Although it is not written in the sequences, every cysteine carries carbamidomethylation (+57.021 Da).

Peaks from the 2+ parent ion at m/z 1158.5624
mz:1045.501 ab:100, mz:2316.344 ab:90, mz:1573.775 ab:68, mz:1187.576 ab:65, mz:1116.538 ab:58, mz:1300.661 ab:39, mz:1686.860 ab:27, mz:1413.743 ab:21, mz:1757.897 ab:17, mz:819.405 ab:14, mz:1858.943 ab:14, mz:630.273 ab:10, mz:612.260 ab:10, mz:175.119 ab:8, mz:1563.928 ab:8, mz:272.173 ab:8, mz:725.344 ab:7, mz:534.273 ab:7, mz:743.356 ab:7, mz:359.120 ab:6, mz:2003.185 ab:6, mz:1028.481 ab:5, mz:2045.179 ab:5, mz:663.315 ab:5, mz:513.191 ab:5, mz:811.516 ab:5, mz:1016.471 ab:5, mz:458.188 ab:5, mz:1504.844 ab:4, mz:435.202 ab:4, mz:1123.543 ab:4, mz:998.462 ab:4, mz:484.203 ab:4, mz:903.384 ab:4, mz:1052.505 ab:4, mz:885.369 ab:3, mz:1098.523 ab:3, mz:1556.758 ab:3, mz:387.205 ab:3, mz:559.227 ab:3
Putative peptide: GADDVTAICLLAAPEGVEVMER - 0.99
Modifications: only the fixed ones | Elemental formula: C97H162N26O35S2 | Precursor mass error: -1.5 ppm | Share of listed intensity explained: 78% | From protein: Uracil phosphoribosyltransferase (upp, A0ABY3Z1E2) | Location: 200-221 | Protein's organism: Streptomyces rimosus | Neutral mass: 2315.110 Da
Assigned peaks: 175.119 y1, 359.120 b4, 387.205 int. ICL, 435.202 y3, 458.188 b5, 534.273 y4, 612.260 b7-H2O, 630.273 b7, 663.315 y5, 725.344 b8-H2O, 743.356 b8, 819.405 y7, 903.384 b9, 998.462 b10-H2O, 1016.471 b10, 1028.481 y9-NH3, 1045.501 y9, 1098.523 y10-H2O, 1116.538 y10, 1187.576 y11, 1300.661 y12, 1413.743 y13, 1556.758 y14-NH3, 1573.775 y14, 1686.860 y15, 1757.897 y16, 1858.943 y17

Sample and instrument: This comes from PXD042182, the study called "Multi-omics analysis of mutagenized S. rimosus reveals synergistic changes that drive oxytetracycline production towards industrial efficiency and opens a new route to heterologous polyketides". In terms of species, the sample is from Streptomyces rimosus subsp. rimosus. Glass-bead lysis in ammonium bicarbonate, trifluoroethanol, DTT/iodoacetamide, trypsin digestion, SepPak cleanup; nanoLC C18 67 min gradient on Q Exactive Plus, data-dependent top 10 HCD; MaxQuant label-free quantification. Sample details: material: cells. The proteins underwent trypsin digestion. Charge deconvolution was applied to those fragments whose charge was readable.